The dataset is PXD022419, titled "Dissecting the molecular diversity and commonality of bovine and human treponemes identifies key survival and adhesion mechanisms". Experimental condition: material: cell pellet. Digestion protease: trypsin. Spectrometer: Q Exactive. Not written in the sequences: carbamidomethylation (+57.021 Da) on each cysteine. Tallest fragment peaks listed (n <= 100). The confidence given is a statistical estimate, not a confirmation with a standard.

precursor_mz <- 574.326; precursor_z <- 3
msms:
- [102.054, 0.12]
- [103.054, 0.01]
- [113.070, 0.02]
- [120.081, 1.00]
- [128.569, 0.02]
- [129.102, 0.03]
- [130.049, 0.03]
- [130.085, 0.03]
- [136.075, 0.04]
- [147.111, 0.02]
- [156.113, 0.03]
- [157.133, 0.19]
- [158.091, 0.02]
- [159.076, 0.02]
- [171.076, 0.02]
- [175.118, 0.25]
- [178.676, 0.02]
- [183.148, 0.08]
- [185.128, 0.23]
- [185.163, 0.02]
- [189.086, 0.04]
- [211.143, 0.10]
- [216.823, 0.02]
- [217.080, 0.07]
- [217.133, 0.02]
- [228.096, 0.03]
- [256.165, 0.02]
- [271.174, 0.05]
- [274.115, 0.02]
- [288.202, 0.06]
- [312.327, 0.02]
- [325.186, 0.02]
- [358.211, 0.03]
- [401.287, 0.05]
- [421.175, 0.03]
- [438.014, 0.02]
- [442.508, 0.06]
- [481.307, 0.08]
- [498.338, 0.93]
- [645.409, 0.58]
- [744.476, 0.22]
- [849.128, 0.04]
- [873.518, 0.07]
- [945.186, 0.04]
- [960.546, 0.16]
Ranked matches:
1) LAIASTGFSEVFPIIR (0.99)
PTMs: none | Formula: C81H129N19O22 | Calculated monoisotopic mass: 1719.9560 Da | Intensity explained: 88% | Backbone bonds with an ion: 9 of 15 | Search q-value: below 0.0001 | Residues the ladder does not order: L1-A2, I3-F8
Peak annotations: immonium E (102.054), immonium F (120.081), a2 (157.133), y1-NH3 (158.091), int. AS (159.076), int. ST-H2O (171.076), y1 (175.118), int. PI-CO (183.148), b2 (185.128), int. ST (189.086), int. PI (211.143), int. SE (217.080), int. AIA (256.165), y2-NH3 (271.174), y2 (288.202), int. FPI (358.211), y3 (401.287), y4-NH3 (481.307), y4 (498.338), y5 (645.409), y6 (744.476), y7 (873.518), y8 (960.546)